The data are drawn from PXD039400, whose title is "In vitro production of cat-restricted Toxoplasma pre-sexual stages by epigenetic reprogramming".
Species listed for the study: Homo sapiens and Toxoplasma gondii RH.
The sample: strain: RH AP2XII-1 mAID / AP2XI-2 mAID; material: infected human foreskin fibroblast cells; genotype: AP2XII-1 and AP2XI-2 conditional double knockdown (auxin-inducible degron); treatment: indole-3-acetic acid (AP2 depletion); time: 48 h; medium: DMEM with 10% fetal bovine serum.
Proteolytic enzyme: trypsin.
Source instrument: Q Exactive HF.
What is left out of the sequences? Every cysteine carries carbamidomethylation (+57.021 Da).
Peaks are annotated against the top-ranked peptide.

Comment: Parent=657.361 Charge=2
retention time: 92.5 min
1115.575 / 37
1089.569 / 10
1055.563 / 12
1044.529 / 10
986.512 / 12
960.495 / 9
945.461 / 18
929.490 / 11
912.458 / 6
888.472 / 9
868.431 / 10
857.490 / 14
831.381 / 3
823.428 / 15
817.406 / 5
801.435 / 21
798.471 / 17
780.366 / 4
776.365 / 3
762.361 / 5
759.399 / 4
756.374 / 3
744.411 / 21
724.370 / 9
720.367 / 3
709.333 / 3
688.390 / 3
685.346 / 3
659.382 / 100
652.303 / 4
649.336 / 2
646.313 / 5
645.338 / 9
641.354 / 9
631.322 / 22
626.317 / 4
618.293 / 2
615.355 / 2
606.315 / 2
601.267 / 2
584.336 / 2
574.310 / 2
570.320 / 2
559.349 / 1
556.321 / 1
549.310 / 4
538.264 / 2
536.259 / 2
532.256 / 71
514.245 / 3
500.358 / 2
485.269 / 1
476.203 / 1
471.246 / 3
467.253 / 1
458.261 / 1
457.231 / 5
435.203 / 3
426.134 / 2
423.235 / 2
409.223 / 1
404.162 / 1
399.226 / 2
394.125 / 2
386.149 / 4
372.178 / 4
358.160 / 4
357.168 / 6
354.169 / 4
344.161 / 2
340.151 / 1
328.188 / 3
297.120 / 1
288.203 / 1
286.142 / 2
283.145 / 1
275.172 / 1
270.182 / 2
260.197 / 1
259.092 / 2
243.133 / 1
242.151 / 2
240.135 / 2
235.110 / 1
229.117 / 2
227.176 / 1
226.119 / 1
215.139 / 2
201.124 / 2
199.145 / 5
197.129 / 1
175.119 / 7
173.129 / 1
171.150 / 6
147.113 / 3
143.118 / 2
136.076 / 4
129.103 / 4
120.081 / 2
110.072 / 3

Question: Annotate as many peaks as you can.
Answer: {"147.113": "y1", "275.172": "y3", "435.203": "y4", "532.256": "y5", "631.322": "y6", "744.411": "y7", "857.490": "y8", "1115.575": "y10", "199.145": "b2", "328.188": "b3", "457.231": "b4", "570.320": "b5", "129.103": "y1-H2O", "201.124": "y2-NH3", "171.150": "a2", "340.151": "VEE-H2O internal", "354.169": "EEL-H2O internal", "358.160": "VEE internal", "372.178": "EEL internal", "386.149": "PCGA internal", "471.246": "VEEL internal"}

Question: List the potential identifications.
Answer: VVEELLVPCGAK [0.99]

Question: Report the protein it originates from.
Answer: ENTH domain-containing protein (BN1205_042050, V5AXI1, Toxoplasma gondii), residues 398 to 409.